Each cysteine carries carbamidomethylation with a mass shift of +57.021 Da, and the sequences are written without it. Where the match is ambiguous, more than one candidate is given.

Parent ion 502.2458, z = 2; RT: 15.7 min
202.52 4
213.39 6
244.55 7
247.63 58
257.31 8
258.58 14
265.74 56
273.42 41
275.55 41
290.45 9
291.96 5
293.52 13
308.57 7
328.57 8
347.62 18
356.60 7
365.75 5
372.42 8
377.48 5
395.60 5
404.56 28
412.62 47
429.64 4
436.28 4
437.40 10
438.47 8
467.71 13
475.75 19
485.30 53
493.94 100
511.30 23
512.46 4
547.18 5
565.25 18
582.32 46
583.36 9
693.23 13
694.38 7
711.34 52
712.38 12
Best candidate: EYEAVHQK
Confidence in the match: high, 99%
Calculated mass: 1002.4771 Da; Precursor error: -0.0 ppm; Intensity explained: 32%; Bond coverage: 5 of 7; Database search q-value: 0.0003; Protein match: Phosphoserine aminotransferase (serC, P80862); Location: 45-52; Order taken from the database: E1-Y2, Q7-K8
Peak annotations: 257.31 y2-H2O+; 275.55 y2+; 291.96 y5++; 293.52 b2+; 412.62 y3+; 511.30 y4+; 512.46 y4+ isotope; 582.32 y5+; 583.36 y5+ isotope; 711.34 y6+; 712.38 y6+ isotope

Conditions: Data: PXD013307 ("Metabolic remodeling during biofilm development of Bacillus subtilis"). Material from Bacillus subtilis subsp. subtilis NCIB 3610 = ATCC 6051 = DSM 10 was analysed. Sample conditions: strain: NCIB 3610; material: pellicle biofilm cells; time: 28 h. Digestion was done with trypsin. Precursors were fragmented using HCD. Low-resolution MS/MS; allow 0.5 m/z on fragment masses.